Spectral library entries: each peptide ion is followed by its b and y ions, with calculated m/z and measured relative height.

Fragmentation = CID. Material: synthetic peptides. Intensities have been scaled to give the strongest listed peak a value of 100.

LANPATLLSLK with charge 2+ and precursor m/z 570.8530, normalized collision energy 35
```text
- x = 185.128 | i = 10 | label = b2
- x = 260.197 | i = 2 | label = y2
- x = 287.202 | i = 1 | label = y5(2+)
- x = 299.171 | i = 23 | label = b3
- x = 347.229 | i = 12 | label = y3
- x = 373.245 | i = 1 | label = y7(2+)
- x = 396.224 | i = 1 | label = b4
- x = 421.771 | i = 5 | label = y8(2+)
- x = 460.313 | i = 6 | label = y4
- x = 467.261 | i = 3 | label = b5
- x = 478.792 | i = 97 | label = y9(2+)
- x = 514.311 | i = 2 | label = y10(2+)
- x = 568.309 | i = 1 | label = b6
- x = 573.397 | i = 1 | label = y5
- x = 674.445 | i = 7 | label = y6
- x = 681.393 | i = 3 | label = b7
- x = 745.482 | i = 5 | label = y7
- x = 794.477 | i = 6 | label = b8
- x = 842.535 | i = 100 | label = y8
- x = 881.509 | i = 2 | label = b9
- x = 956.578 | i = 48 | label = y9
- x = 994.593 | i = 2 | label = b10
- x = 1027.615 | i = 5 | label = y10
```

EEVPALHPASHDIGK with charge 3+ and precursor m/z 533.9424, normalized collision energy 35
```text
- x = 159.113 | i = 1 | label = y3(2+)
- x = 204.134 | i = 1 | label = y2
- x = 259.092 | i = 1 | label = b2
- x = 285.156 | i = 1 | label = y5(2+)
- x = 317.218 | i = 2 | label = y3
- x = 328.672 | i = 1 | label = y6(2+)
- x = 358.161 | i = 1 | label = b3
- x = 364.190 | i = 1 | label = y7(2+)
- x = 388.701 | i = 1 | label = b7(2+)
- x = 412.717 | i = 2 | label = y8(2+)
- x = 432.245 | i = 1 | label = y4
- x = 437.227 | i = 1 | label = b8(2+)
- x = 455.214 | i = 1 | label = b4
- x = 481.246 | i = 4 | label = y9(2+)
- x = 516.261 | i = 2 | label = b10(2+)
- x = 537.788 | i = 2 | label = y10(2+)
- x = 569.304 | i = 1 | label = y5
- x = 573.307 | i = 10 | label = y11(2+)
- x = 584.791 | i = 1 | label = b11(2+)
- x = 621.833 | i = 100 | label = y12(2+)
- x = 639.335 | i = 1 | label = b6
- x = 642.304 | i = 1 | label = b12(2+)
- x = 656.336 | i = 1 | label = y6
- x = 671.367 | i = 7 | label = y13(2+)
- x = 698.846 | i = 1 | label = b13(2+)
- x = 727.357 | i = 1 | label = b14(2+)
- x = 727.373 | i = 1 | label = y7
- x = 735.889 | i = 1 | label = y14(2+)
- x = 776.394 | i = 1 | label = b7
- x = 824.426 | i = 1 | label = y8
- x = 873.446 | i = 1 | label = b8
- x = 961.485 | i = 1 | label = y9
- x = 1168.575 | i = 1 | label = b11
```

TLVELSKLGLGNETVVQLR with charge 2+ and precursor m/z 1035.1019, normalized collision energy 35
```text
- x = 288.203 | i = 1 | label = y2
- x = 314.207 | i = 1 | label = b3
- x = 416.262 | i = 7 | label = y3
- x = 443.250 | i = 5 | label = b4
- x = 471.287 | i = 1 | label = b9(2+)
- x = 508.280 | i = 1 | label = y9(2+)
- x = 515.330 | i = 11 | label = y4
- x = 556.334 | i = 5 | label = b5
- x = 556.340 | i = 5 | label = b11(2+)
- x = 593.333 | i = 1 | label = y11(2+)
- x = 613.361 | i = 1 | label = b12(2+)
- x = 614.398 | i = 5 | label = y5
- x = 643.366 | i = 5 | label = b6
- x = 713.922 | i = 3 | label = y13(2+)
- x = 715.446 | i = 10 | label = y6
- x = 728.406 | i = 1 | label = b14(2+)
- x = 757.438 | i = 8 | label = y14(2+)
- x = 771.461 | i = 5 | label = b7
- x = 777.940 | i = 1 | label = b15(2+)
- x = 813.981 | i = 8 | label = y15(2+)
- x = 827.475 | i = 1 | label = b16(2+)
- x = 844.489 | i = 6 | label = y7
- x = 878.502 | i = 4 | label = y16(2+)
- x = 884.545 | i = 31 | label = b8
- x = 891.504 | i = 1 | label = b17(2+)
- x = 928.036 | i = 10 | label = y17(2+)
- x = 941.567 | i = 10 | label = b9
- x = 958.532 | i = 12 | label = y8
- x = 984.578 | i = 1 | label = y18(2+)
- x = 1015.553 | i = 56 | label = y9
- x = 1054.651 | i = 8 | label = b10
- x = 1111.672 | i = 4 | label = b11
- x = 1128.637 | i = 19 | label = y10
- x = 1185.659 | i = 100 | label = y11
- x = 1225.715 | i = 4 | label = b12
- x = 1298.743 | i = 59 | label = y12
- x = 1354.758 | i = 4 | label = b13
- x = 1426.838 | i = 13 | label = y13
- x = 1455.805 | i = 1 | label = b14
- x = 1513.870 | i = 15 | label = y14
- x = 1554.874 | i = 4 | label = b15
- x = 1626.954 | i = 3 | label = y15
- x = 1653.942 | i = 4 | label = b16
- x = 1755.996 | i = 1 | label = y16
- x = 1782.001 | i = 2 | label = b17
- x = 1855.065 | i = 1 | label = y17
- x = 1895.085 | i = 4 | label = b18
```

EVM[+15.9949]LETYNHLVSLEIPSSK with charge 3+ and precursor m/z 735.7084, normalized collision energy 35
```text
- x = 229.118 | i = 1 | label = b2
- x = 234.145 | i = 1 | label = y2
- x = 266.160 | i = 1 | label = y5(2+)
- x = 321.177 | i = 1 | label = y3
- x = 376.154 | i = 2 | label = b3
- x = 387.224 | i = 2 | label = y7(2+)
- x = 418.230 | i = 29 | label = y4
- x = 430.740 | i = 7 | label = y8(2+)
- x = 480.274 | i = 2 | label = y9(2+)
- x = 489.238 | i = 1 | label = b4
- x = 531.314 | i = 20 | label = y5
- x = 567.250 | i = 2 | label = b9(2+)
- x = 605.346 | i = 7 | label = y11(2+)
- x = 618.280 | i = 3 | label = b5
- x = 623.792 | i = 11 | label = b10(2+)
- x = 660.356 | i = 47 | label = y6
- x = 662.367 | i = 10 | label = y12(2+)
- x = 673.326 | i = 25 | label = b11(2+)
- x = 716.842 | i = 13 | label = b12(2+)
- x = 719.328 | i = 3 | label = b6
- x = 743.899 | i = 4 | label = y13(2+)
- x = 773.385 | i = 15 | label = b13(2+)
- x = 773.440 | i = 15 | label = y7
- x = 794.422 | i = 74 | label = y14(2+)
- x = 837.906 | i = 9 | label = b14(2+)
- x = 858.944 | i = 58 | label = y15(2+)
- x = 860.472 | i = 100 | label = y8
- x = 882.391 | i = 2 | label = b7
- x = 894.448 | i = 15 | label = b15(2+)
- x = 915.486 | i = 45 | label = y16(2+)
- x = 942.974 | i = 1 | label = b16(2+)
- x = 959.541 | i = 12 | label = y9
- x = 986.490 | i = 1 | label = b17(2+)
- x = 989.004 | i = 35 | label = y17(2+)
- x = 996.434 | i = 1 | label = b8
- x = 1038.538 | i = 1 | label = y18(2+)
- x = 1072.625 | i = 2 | label = y10
- x = 1133.493 | i = 1 | label = b9
- x = 1209.684 | i = 1 | label = y11
- x = 1246.577 | i = 1 | label = b10
- x = 1323.727 | i = 1 | label = y12
- x = 1345.646 | i = 2 | label = b11
- x = 1432.678 | i = 1 | label = b12
- x = 1545.762 | i = 1 | label = b13
- x = 1674.804 | i = 1 | label = b14
- x = 1787.888 | i = 1 | label = b15
```

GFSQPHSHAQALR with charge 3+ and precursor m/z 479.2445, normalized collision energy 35
```text
- x = 175.119 | i = 1 | label = y1
- x = 180.124 | i = 1 | label = y3(2+)
- x = 205.097 | i = 7 | label = b2
- x = 244.153 | i = 1 | label = y4(2+)
- x = 279.672 | i = 1 | label = y5(2+)
- x = 288.203 | i = 1 | label = y2
- x = 292.129 | i = 3 | label = b3
- x = 348.201 | i = 1 | label = y6(2+)
- x = 359.240 | i = 1 | label = y3
- x = 371.169 | i = 1 | label = b7(2+)
- x = 391.717 | i = 3 | label = y7(2+)
- x = 420.188 | i = 3 | label = b4
- x = 439.699 | i = 2 | label = b8(2+)
- x = 460.246 | i = 36 | label = y8(2+)
- x = 487.299 | i = 2 | label = y4
- x = 508.773 | i = 64 | label = y9(2+)
- x = 517.241 | i = 1 | label = b5
- x = 539.247 | i = 1 | label = b10(2+)
- x = 558.336 | i = 2 | label = y5
- x = 572.802 | i = 13 | label = y10(2+)
- x = 574.765 | i = 1 | label = b11(2+)
- x = 616.318 | i = 100 | label = y11(2+)
- x = 631.307 | i = 1 | label = b12(2+)
- x = 654.299 | i = 1 | label = b6
- x = 689.852 | i = 2 | label = y12(2+)
- x = 695.395 | i = 1 | label = y6
- x = 741.331 | i = 1 | label = b7
- x = 782.427 | i = 1 | label = y7
- x = 878.390 | i = 1 | label = b8
- x = 919.486 | i = 1 | label = y8
- x = 1016.538 | i = 1 | label = y9
```

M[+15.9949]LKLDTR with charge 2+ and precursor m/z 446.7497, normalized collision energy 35
```text
- x = 175.119 | i = 21 | label = y1
- x = 252.642 | i = 7 | label = y4(2+)
- x = 261.127 | i = 14 | label = b2
- x = 276.167 | i = 100 | label = y2
- x = 309.170 | i = 2 | label = b5(2+)
- x = 316.690 | i = 15 | label = y5(2+)
- x = 359.694 | i = 6 | label = b6(2+)
- x = 373.232 | i = 6 | label = y6(2+)
- x = 389.222 | i = 15 | label = b3
- x = 391.194 | i = 18 | label = y3
- x = 502.306 | i = 5 | label = b4
- x = 504.278 | i = 48 | label = y4
- x = 617.333 | i = 86 | label = b5
- x = 632.373 | i = 34 | label = y5
- x = 718.380 | i = 30 | label = b6
- x = 745.457 | i = 12 | label = y6
```

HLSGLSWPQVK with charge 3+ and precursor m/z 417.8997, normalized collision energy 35
```text
- x = 126.079 | i = 1 | label = b2(2+)
- x = 147.113 | i = 3 | label = y1
- x = 198.106 | i = 1 | label = b4(2+)
- x = 236.150 | i = 19 | label = y4(2+)
- x = 246.181 | i = 2 | label = y2
- x = 251.150 | i = 1 | label = b2
- x = 298.164 | i = 11 | label = b6(2+)
- x = 329.190 | i = 15 | label = y5(2+)
- x = 338.182 | i = 1 | label = b3
- x = 372.706 | i = 24 | label = y6(2+)
- x = 374.240 | i = 4 | label = y3
- x = 391.203 | i = 47 | label = b7(2+)
- x = 395.204 | i = 6 | label = b4
- x = 429.248 | i = 1 | label = y7(2+)
- x = 439.730 | i = 1 | label = b8(2+)
- x = 471.293 | i = 100 | label = y4
- x = 501.274 | i = 1 | label = y9(2+)
- x = 503.759 | i = 2 | label = b9(2+)
- x = 508.288 | i = 27 | label = b5
- x = 553.293 | i = 17 | label = b10(2+)
- x = 595.320 | i = 20 | label = b6
- x = 657.372 | i = 11 | label = y5
- x = 744.404 | i = 3 | label = y6
- x = 781.399 | i = 7 | label = b7
- x = 857.488 | i = 1 | label = y7
- x = 914.509 | i = 1 | label = y8
- x = 1006.510 | i = 1 | label = b9
```

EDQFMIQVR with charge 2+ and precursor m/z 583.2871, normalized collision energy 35
```text
- x = 175.119 | i = 6 | label = y1
- x = 245.077 | i = 1 | label = b2
- x = 258.169 | i = 1 | label = y4(2+)
- x = 274.187 | i = 18 | label = y2
- x = 373.135 | i = 12 | label = b3
- x = 397.223 | i = 2 | label = y6(2+)
- x = 402.246 | i = 100 | label = y3
- x = 461.252 | i = 8 | label = y7(2+)
- x = 515.330 | i = 78 | label = y4
- x = 520.204 | i = 9 | label = b4
- x = 646.370 | i = 45 | label = y5
- x = 651.244 | i = 15 | label = b5
- x = 764.328 | i = 18 | label = b6
- x = 793.439 | i = 31 | label = y6
- x = 892.387 | i = 6 | label = b7
- x = 921.497 | i = 4 | label = y7
- x = 991.455 | i = 8 | label = b8
- x = 1036.524 | i = 1 | label = y8
```

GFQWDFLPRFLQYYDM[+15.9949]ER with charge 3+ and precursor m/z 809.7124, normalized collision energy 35
```text
- x = 304.162 | i = 1 | label = y2
- x = 333.156 | i = 17 | label = b3
- x = 365.147 | i = 1 | label = y5(2+)
- x = 446.679 | i = 4 | label = y6(2+)
- x = 451.197 | i = 6 | label = y3
- x = 519.235 | i = 16 | label = b4
- x = 566.224 | i = 18 | label = y4
- x = 567.250 | i = 7 | label = y8(2+)
- x = 574.288 | i = 4 | label = b9(2+)
- x = 634.262 | i = 19 | label = b5
- x = 640.784 | i = 1 | label = y9(2+)
- x = 647.822 | i = 8 | label = b10(2+)
- x = 718.835 | i = 11 | label = y10(2+)
- x = 729.287 | i = 34 | label = y5
- x = 768.393 | i = 100 | label = b12(2+)
- x = 781.330 | i = 21 | label = b6
- x = 823.903 | i = 43 | label = y12(2+)
- x = 849.925 | i = 18 | label = b13(2+)
- x = 892.351 | i = 39 | label = y6
- x = 894.414 | i = 85 | label = b7
- x = 991.467 | i = 3 | label = b8
- x = 1020.409 | i = 29 | label = y7
- x = 1112.020 | i = 43 | label = y16(2+)
- x = 1133.493 | i = 4 | label = y8
- x = 1147.568 | i = 2 | label = b9
- x = 1185.554 | i = 1 | label = y17(2+)
- x = 1280.562 | i = 2 | label = y9
- x = 1294.637 | i = 2 | label = b10
- x = 1407.721 | i = 4 | label = b11
- x = 1535.779 | i = 2 | label = b12
- x = 1646.800 | i = 1 | label = y12
- x = 1698.843 | i = 1 | label = b13
- x = 1861.906 | i = 1 | label = b14
```

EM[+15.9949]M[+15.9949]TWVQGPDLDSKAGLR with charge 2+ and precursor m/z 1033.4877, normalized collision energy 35
```text
- x = 345.224 | i = 2 | label = y3
- x = 416.262 | i = 4 | label = y4
- x = 424.121 | i = 2 | label = b3
- x = 536.293 | i = 2 | label = y10(2+)
- x = 544.357 | i = 100 | label = y5
- x = 631.389 | i = 50 | label = y6
- x = 678.367 | i = 6 | label = y13(2+)
- x = 711.248 | i = 9 | label = b5
- x = 746.416 | i = 17 | label = y7
- x = 771.407 | i = 5 | label = y14(2+)
- x = 810.316 | i = 8 | label = b6
- x = 821.931 | i = 6 | label = y15(2+)
- x = 859.500 | i = 36 | label = y8
- x = 861.379 | i = 12 | label = b15(2+)
- x = 889.890 | i = 9 | label = b16(2+)
- x = 895.449 | i = 12 | label = y16(2+)
- x = 938.375 | i = 7 | label = b7
- x = 946.432 | i = 13 | label = b17(2+)
- x = 968.966 | i = 22 | label = y17(2+)
- x = 974.527 | i = 9 | label = y9
- x = 995.396 | i = 17 | label = b8
- x = 1071.579 | i = 25 | label = y10
- x = 1092.449 | i = 3 | label = b9
- x = 1128.601 | i = 77 | label = y11
- x = 1207.476 | i = 7 | label = b10
- x = 1256.659 | i = 27 | label = y12
- x = 1320.560 | i = 3 | label = b11
- x = 1355.728 | i = 33 | label = y13
- x = 1435.587 | i = 14 | label = b12
- x = 1522.619 | i = 1 | label = b13
- x = 1541.807 | i = 5 | label = y14
- x = 1642.855 | i = 4 | label = y15
- x = 1650.714 | i = 1 | label = b14
- x = 1721.751 | i = 6 | label = b15
- x = 1778.772 | i = 5 | label = b16
- x = 1789.890 | i = 3 | label = y16
- x = 1891.856 | i = 6 | label = b17
```

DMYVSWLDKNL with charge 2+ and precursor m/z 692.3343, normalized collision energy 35
```text
- x = 246.145 | i = 5 | label = y2
- x = 247.075 | i = 6 | label = b2
- x = 301.679 | i = 1 | label = y5(2+)
- x = 374.240 | i = 4 | label = y3
- x = 410.138 | i = 17 | label = b3
- x = 438.235 | i = 1 | label = y7(2+)
- x = 487.769 | i = 1 | label = y8(2+)
- x = 489.267 | i = 10 | label = y4
- x = 509.206 | i = 18 | label = b4
- x = 569.301 | i = 12 | label = y9(2+)
- x = 569.766 | i = 12 | label = b9(2+)
- x = 596.238 | i = 10 | label = b5
- x = 602.351 | i = 9 | label = y5
- x = 626.787 | i = 100 | label = b10(2+)
- x = 634.821 | i = 3 | label = y10(2+)
- x = 782.318 | i = 5 | label = b6
- x = 788.430 | i = 8 | label = y6
- x = 875.462 | i = 23 | label = y7
- x = 895.402 | i = 11 | label = b7
- x = 974.531 | i = 8 | label = y8
- x = 1010.429 | i = 9 | label = b8
- x = 1137.594 | i = 5 | label = y9
- x = 1138.524 | i = 23 | label = b9
- x = 1252.567 | i = 14 | label = b10
- x = 1268.634 | i = 1 | label = y10
```